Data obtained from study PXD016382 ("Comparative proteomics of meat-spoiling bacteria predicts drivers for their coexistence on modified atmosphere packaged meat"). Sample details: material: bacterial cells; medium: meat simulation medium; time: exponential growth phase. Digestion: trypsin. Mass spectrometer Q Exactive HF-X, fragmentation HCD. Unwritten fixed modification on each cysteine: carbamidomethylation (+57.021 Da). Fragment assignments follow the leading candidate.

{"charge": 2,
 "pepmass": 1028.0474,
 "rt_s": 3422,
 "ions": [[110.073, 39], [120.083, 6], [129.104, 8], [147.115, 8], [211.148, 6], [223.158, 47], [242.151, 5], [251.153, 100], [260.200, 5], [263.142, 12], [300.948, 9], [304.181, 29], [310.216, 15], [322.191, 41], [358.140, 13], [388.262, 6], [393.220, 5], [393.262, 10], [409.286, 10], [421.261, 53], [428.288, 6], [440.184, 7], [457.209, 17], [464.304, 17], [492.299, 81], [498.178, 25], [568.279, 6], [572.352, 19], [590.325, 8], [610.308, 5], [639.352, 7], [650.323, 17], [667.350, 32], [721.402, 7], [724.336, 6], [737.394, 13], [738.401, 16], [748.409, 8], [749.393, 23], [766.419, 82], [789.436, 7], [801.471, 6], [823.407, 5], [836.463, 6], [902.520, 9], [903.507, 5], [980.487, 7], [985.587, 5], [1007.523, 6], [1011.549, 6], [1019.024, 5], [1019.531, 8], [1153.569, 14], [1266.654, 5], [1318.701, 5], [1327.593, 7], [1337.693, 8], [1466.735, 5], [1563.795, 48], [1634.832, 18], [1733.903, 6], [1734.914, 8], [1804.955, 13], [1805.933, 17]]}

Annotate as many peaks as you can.
147.12 [y1 +K], 260.20 [y2 +I], 388.26 [y3 +Q], 590.33 [y5 +SD], 737.39 [y6 +F], 836.46 [y7 +V], 1153.57 [y10 +GME], 1266.65 [y11 +L], 1337.69 [y12 +A], 1466.74 [y13 +E], 1563.80 [y14 +P], 1634.83 [y15 +A], 1733.90 [y16 +V], 251.15 [b2 +HL], 322.19 [b3 +A], 421.26 [b4 +V], 492.30 [b5 +A], 789.44 [b8 +PEA], 902.52 [b9 +L], 1318.70 [b13], 129.10 [y1-18], 568.28 [y10-18^2+], 304.18 [b3-18], 223.16 [a2], 464.30 [a5], 1019.53 [precursor-17^2+], 242.15 [int. QI], 110.07 [imm(H)], 120.08 [imm(F)], 1734.91 [y16 M+1]

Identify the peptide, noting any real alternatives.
{"HLAVAPEALGMEVFSDQIK": "secure, 99%"}